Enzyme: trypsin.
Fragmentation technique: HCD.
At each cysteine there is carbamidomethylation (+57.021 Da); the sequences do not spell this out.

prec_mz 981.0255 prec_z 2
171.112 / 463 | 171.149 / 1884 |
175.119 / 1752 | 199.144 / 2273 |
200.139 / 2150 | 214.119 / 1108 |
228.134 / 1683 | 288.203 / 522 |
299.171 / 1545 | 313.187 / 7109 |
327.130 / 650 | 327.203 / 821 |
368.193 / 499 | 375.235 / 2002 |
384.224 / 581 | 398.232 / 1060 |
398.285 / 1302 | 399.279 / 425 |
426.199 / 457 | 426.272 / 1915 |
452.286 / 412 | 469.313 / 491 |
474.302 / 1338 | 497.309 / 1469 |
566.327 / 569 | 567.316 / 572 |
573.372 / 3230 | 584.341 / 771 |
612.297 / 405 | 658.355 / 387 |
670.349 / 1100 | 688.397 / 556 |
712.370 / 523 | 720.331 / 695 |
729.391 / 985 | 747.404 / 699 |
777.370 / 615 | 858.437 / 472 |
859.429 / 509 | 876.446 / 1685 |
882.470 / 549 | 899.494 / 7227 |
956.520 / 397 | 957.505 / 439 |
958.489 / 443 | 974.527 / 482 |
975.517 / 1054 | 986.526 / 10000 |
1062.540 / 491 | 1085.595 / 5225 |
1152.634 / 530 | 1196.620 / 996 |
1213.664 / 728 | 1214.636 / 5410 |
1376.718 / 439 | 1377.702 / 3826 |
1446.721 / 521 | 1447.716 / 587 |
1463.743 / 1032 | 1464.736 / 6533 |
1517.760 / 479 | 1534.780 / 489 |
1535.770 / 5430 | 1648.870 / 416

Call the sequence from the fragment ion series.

With m/z 981.0255 and charge 2+, the precursor has a neutral mass of 1960.036 Da.

Reading from the C-terminal end, the y series starts at water plus a proton (19.018):
y1 175.119: +156.101 = R
y2 288.203: +113.084 = L/I
y3 375.235: +87.032 = S
y4 474.302: +99.067 = V
y5 573.372: +99.070 = V
y6 688.397: +115.025 = D
y8 899.494: +211.097 = perhaps N + P (order unknown)
y9 986.526: +87.032 = S
y10 1085.595: +99.069 = V
y11 1214.636: +129.041 = possibly E
y12 1377.702: +163.066 = Y
y13 1464.736: +87.034 = S
y14 1535.770: +71.034 = A
Subtract the last y ion from the whole peptide (MH+): 425.27 = an unresolved gap

From the N-terminus, the b series, with one proton (1.007) as its origin:
b2 199.144: +198.137 = possibly V + V
b3 313.187: +114.043 = N
b4 426.272: +113.085 = L/I
b5 497.309: +71.037 = A
b6 584.341: +87.032 = S
b7 747.404: +163.063 = Y
b8 876.446: +129.042 = possibly E
b9 975.517: +99.071 = V
b10 1062.540: +87.023 = S

These singly charged ions give only part of the sequence: [198.137 Da]NLASY[129.042 Da]VS[211.097 Da]DVVSLR. Mass does not tell L from I, so L stands for either.

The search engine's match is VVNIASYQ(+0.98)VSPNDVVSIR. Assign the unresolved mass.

VV weighs 198.137, for the gap of 198.137.
Q(+0.98) weighs 129.043, for the gap of 129.042.
PN weighs 211.096, for the gap of 211.097.
Whole peptide: calculated 1960.027 Da, measured 1960.036.

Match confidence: 99%
Marked peaks: y(9) at 986.53, y(8) at 899.49, b(3) at 313.19, y(13) at 1464.74, y(14) at 1535.77, y(11) at 1214.64, y(10) at 1085.60, y(12) at 1377.70, y(5) at 573.37, b(2) at 199.14, int. NI-CO at 200.14, y(3) at 375.24, b(4) at 426.27, a(2) at 171.15, y(1) at 175.12, b(8) at 876.45, int. NI at 228.13, int. NIA at 299.17, b(5) at 497.31, y(4) at 474.30, int. VN at 214.12, b(9) at 975.52, y(11)-H2O at 1196.62, b(7)-H2O at 729.39, int. VNI at 327.20, b(6) at 584.34, b(7) at 747.40, int. PND at 327.13, y(13)-NH3 at 1447.72, b(6)-NH3 at 567.32, b(6)-H2O at 566.33, y(6) at 688.40, y(8)-NH3 at 882.47, y(2) at 288.20, y(13)-H2O at 1446.72, b(10) at 1062.54, a(5) at 469.31, y(14)-H2O at 1517.76, b(8)-H2O at 858.44, int. PNDV at 426.20, b(9)-NH3 at 958.49, b(9)-H2O at 957.51, int. PNDVVS at 612.30